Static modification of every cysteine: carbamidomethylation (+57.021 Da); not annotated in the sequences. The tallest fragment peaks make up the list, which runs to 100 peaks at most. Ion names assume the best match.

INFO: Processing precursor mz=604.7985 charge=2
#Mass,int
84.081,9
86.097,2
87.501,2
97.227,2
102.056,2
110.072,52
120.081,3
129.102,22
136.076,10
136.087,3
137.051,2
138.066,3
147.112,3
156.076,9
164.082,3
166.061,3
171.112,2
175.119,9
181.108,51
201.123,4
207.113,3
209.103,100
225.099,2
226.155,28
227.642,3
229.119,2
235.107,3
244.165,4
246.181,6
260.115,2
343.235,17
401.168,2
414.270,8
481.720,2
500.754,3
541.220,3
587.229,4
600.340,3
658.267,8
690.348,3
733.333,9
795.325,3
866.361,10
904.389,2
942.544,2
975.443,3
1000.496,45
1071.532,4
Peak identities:
- y2, 246.181
- y3, 343.235
- y4, 414.270
- y6, 600.340
- y10, 1000.496
- y10^2, 500.754
- y11, 1071.532
- b2, 209.103
- b8, 795.325
- b9, 866.361
- a2, 181.108
- internal PK, 226.155
- internal PTSD, 401.168
- internal PTSDAD, 587.229
- immonium K-NH3, 84.081
- immonium H, 110.072
Proposed peptide: HAPTSDADAPKV
Confidence in the match: 99%
Formula: C51H81N15O19
Error: -0.7 ppm
Bonds covered: 6 of 11
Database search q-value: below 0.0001
Species: Myxococcus xanthus

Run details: Sample from Myxococcus xanthus DK 1622. Conditions of this sample: strain: DK1622 derivative. Digest: trypsin. Mass spectrometer: Q Exactive.